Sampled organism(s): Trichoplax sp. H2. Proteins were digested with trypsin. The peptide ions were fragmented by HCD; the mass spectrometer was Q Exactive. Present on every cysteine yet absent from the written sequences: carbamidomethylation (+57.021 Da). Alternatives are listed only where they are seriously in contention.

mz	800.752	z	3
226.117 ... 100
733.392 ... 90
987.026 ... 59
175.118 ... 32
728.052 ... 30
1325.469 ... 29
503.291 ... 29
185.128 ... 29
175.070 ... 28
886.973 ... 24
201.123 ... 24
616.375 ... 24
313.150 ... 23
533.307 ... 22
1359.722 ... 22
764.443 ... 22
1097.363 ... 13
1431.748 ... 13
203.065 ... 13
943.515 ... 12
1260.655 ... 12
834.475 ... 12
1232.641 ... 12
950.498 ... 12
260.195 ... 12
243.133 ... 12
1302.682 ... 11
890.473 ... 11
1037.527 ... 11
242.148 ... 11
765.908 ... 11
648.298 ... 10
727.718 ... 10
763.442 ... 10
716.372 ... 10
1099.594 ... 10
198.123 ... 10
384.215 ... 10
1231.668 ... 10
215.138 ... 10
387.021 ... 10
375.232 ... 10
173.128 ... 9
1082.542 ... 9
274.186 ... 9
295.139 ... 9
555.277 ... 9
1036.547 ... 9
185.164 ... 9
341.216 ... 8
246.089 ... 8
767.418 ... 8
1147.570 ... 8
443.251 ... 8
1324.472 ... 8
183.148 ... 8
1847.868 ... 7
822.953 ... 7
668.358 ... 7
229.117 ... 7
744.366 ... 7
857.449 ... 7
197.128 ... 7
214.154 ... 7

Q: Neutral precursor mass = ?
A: 2399.234 Da, calculated as (m/z − 1.00728) × 3.

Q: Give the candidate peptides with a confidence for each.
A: DSPQSLELVEADLLNKDSWIK
Chance of being right: 99%
Could also be: none found

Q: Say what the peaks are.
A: 260.20: y2, 533.31: y4, 890.47: y7, 1231.67: y10, 1302.68: y11, 1431.75: y12, 716.37: y12 2+, 765.91: y13 2+, 886.97: y15 2+, 943.52: y16 2+, 987.03: y17 2+, 1099.59: y19 2+, 733.39: y19 3+, 203.07: b2, 175.07: a2, 295.14: internal SPQ-H2O, 313.15: internal SPQ, 341.22: internal LLN, 443.25: internal SLEL, 555.28: internal PQSLE, 668.36: internal PQSLEL